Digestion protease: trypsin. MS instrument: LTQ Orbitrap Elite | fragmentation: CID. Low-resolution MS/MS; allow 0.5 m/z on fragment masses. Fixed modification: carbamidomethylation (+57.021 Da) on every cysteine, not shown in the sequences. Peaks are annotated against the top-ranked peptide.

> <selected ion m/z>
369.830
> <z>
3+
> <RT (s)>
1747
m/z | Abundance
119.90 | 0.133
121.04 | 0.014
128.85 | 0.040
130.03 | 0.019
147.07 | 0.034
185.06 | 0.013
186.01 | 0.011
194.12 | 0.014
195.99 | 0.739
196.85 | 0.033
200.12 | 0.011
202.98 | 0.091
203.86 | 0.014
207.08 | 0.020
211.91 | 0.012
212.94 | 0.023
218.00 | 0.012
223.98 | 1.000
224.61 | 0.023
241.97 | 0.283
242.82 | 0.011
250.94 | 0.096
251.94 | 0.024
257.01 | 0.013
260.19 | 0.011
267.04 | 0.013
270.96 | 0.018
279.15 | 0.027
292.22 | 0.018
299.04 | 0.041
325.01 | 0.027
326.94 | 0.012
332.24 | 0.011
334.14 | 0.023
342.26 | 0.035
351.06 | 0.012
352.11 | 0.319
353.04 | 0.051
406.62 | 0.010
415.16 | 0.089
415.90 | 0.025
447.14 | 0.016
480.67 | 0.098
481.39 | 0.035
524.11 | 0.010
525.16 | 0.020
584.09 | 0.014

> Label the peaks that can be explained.
147.07 (y1) | 223.98 (y4^2+) | 415.16 (y7^2+) | 480.67 (y8^2+) | 279.15 (b2) | 250.94 (a2) | 119.90 (imm(F))

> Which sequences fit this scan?
FMNMHDNAK (prob. 0.99)

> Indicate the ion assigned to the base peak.
What appears at m/z 223.98 is y4^2+, namely the last 4 residues (DNAK), charge 2+.

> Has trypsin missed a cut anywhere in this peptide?
No.

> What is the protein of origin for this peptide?
2,7-anhydro-N-acetylneuraminate hydratase (nanY, P39353), residues 19 to 27.

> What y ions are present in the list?
y1, y4, y7 and y8.